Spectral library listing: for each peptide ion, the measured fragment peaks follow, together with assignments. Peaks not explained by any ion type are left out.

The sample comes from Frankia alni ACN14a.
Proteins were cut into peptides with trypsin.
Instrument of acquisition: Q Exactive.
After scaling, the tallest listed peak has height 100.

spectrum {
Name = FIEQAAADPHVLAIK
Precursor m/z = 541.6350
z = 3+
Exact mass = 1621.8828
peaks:
120.0810 (87%) = imm(F);
129.1028 (17%) = y1-18;
130.0868 (14%) = y1-17;
147.1128 (21%) = y1;
233.1649 (100%) = a2;
258.1089 (18%) = internal AAD;
260.1964 (7%) = y2;
261.1595 (20%) = b2;
311.1342 (26%) = internal EQA-18;
329.1460 (10%) = internal EQA;
340.7260 (15%) = y6^2+;
389.2529 (56%) = y7^2+;
444.3202 (12%) = y4;
447.2710 (9%) = internal PHVL;
517.8040 (7%) = y10^2+;
518.3116 (17%) = internal PHVLA;
543.3859 (12%) = y5;
553.3184 (7%) = y11^2+;
608.8394 (8%) = y12-17^2+;
631.3963 (10%) = internal PHVLAI;
680.4407 (7%) = y6;
777.4987 (41%) = y7;
892.5247 (7%) = y8;
963.5570 (12%) = y9;
1034.5969 (9%) = y10;
1105.6368 (14%) = y11
}
Certainty: 0.99